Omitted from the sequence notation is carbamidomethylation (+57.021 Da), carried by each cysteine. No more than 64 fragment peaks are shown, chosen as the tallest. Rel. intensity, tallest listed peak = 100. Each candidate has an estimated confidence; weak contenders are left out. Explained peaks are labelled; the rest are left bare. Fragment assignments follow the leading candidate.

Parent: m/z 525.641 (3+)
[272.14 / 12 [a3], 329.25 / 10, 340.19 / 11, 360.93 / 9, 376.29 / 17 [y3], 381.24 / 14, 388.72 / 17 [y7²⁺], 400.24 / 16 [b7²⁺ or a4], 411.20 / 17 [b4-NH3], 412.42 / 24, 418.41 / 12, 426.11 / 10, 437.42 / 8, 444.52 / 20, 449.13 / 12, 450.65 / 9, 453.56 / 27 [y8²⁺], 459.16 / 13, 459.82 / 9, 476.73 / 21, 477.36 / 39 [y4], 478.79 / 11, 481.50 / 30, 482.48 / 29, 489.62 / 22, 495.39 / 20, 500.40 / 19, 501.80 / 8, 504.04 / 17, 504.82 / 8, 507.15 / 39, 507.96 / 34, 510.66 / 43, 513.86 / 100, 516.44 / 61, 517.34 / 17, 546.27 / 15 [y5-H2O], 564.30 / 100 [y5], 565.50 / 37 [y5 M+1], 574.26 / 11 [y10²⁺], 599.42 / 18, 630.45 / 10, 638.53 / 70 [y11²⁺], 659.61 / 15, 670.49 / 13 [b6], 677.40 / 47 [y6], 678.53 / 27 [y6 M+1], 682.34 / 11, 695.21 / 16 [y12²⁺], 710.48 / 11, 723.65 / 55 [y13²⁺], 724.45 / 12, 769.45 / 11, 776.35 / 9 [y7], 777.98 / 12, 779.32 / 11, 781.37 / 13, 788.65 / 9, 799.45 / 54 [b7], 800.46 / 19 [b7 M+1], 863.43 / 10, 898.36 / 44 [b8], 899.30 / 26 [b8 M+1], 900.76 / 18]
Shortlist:
* [+42.0106]-SGIKIEEVISTTKK 99%
Modifications: acetylation on the N-terminus
Molecular formula: C69H123N17O24
Monoisotopic mass: 1573.8927 Da
Matched intensity: 46%
Bonds covered: 10 of 13
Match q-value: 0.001
From protein: RuvB-like helicase (Tb04.2L9.390, Q581V4)
Location: 2-15
Taxon: Trypanosoma brucei
Precursor neutral mass: 1573.901 Da
Residues whose order the peaks leave open: I5-E6, T12-K14

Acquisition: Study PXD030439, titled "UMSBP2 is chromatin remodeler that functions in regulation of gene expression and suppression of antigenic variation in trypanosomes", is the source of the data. Organism(s): Trypanosoma brucei. The study examines whether the Trypanosoma brucei zinc-finger protein UMSBP2 acts as a chromatin remodeler. Proteins binding UMSBP2 were captured from cell lysate on an affinity column carrying UMSBP2, eluted with high salt, separated by SDS-PAGE, and gel bands were identified by LC-MS/MS. Sample conditions: material: cell lysate; treatment: affinity pull-down with TbUMSBP2 bait; extract: high-salt eluate, SDS-PAGE gel band, tryptic digest. The proteins were cleaved with trypsin. The measurements used LTQ Orbitrap as the mass spectrometer and CID for fragmentation. MS2 resolution: low (0.5 m/z tolerance).